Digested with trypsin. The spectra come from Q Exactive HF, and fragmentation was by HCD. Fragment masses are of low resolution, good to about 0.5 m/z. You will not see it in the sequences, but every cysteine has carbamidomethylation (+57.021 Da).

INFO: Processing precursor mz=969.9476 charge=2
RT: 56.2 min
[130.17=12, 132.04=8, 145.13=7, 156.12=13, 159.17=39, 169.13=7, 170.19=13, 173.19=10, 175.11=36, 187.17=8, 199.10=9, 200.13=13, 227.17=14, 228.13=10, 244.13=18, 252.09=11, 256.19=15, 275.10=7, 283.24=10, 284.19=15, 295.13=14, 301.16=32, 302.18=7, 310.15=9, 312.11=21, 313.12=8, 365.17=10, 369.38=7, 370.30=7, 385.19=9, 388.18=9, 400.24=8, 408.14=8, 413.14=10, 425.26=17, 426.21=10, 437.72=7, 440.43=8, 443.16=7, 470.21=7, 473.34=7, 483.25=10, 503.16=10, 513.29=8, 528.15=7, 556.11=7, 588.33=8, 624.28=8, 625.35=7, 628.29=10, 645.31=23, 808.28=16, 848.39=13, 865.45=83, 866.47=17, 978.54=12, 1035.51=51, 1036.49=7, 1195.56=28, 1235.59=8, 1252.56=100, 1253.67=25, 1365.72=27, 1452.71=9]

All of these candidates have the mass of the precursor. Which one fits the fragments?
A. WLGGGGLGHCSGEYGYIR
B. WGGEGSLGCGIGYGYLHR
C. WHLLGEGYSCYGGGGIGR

B, WGGEGSLGCGIGYGYLHR. Matched b and y fragment ions: 2 for A, 16 for B and 3 for C.

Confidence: 99%
Peak annotations: 175.11 [y1]; 244.13 [b2]; 283.24 [b3-H2O]; 295.13 [y2-NH3]; 301.16 [b3]; 312.11 [y2]; 408.14 [y3-NH3]; 413.14 [b4-NH3]; 425.26 [y3]; 470.21 [b5-NH3]; 556.11 [b6-H2O]; 588.33 [y4]; 628.29 [y5-NH3]; 645.31 [y5]; 808.28 [y6]; 848.39 [y7-NH3 or y16 2+]; 865.45 [y7]; 866.47 [y7 13C]; 978.54 [y8]; 1035.51 [y9]; 1036.49 [y9 13C]; 1195.56 [y10]; 1235.59 [y11-NH3]; 1252.56 [y11]; 1253.67 [y11 13C]; 1365.72 [y12]; 1452.71 [y13]